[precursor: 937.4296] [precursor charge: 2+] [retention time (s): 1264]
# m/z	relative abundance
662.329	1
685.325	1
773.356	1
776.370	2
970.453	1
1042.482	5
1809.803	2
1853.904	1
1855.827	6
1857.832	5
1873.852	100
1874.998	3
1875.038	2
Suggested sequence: AEQENLFHENDC(cam)IVR (prob. 0.90)
Elemental formula: C78H120N24O28S; Theoretical neutral mass: 1872.8425 Da; Matched intensity: 85%; Precursor neutral mass: 1872.845 Da; Order taken from the database: A1-Q3, E4-L6, H8-E9, D11-R15
Interpreted peaks: 1873.852 [precursor], 1042.482 [y8], 776.370 [y6], 662.329 [y5], 685.325 [b6], 773.356 [y12^2+]

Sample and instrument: Organism: Mus musculus. Cell lysis, YBX1 immunoprecipitation, SDS-PAGE, in-gel reduction (DTT), alkylation (iodoacetamide) and trypsin digestion, peptide extraction with acetonitrile/formic acid; LC-MS/MS on Q Exactive HF. Conditions of this sample: material: bone marrow myeloma cells; treatment: immunoprecipitation with anti-YBX1 antibody; extract: YBX1 immunoprecipitate, in-gel trypsin digest. The digest was prepared with trypsin. The mass spectrometer used was Q Exactive HF, with CID as the fragmentation method.